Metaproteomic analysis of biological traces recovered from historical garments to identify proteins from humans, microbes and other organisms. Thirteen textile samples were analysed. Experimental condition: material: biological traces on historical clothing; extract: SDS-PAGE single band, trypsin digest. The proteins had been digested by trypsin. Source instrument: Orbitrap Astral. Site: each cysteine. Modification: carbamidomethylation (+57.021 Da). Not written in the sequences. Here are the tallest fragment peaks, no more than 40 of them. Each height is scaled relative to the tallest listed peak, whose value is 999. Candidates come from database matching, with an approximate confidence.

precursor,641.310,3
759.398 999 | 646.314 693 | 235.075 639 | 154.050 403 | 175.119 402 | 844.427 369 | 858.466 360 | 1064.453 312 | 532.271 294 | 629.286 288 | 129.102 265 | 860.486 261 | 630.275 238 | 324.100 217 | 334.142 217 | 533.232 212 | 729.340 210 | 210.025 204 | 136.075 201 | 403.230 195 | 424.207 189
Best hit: SM(ox)VTGKDEEAVLNEVER [0.99]
Mods: oxidation on M2
Molecular formula: C78H132N22O32S
Matched intensity: 67%
Cleavages seen: 8 of 16
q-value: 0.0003
Observed mass: 1920.908 Da
Order taken from the database: S1-M2, T4-A10, V15-E16
Identified fragments: 175.12 y1 | 235.08 b2 | 334.14 b3 | 403.23 y3 | 532.27 y4 | 629.29 y5-NH3 | 646.31 y5 | 759.40 y6 | 844.43 y15++ | 858.47 y7 | 1064.45 b10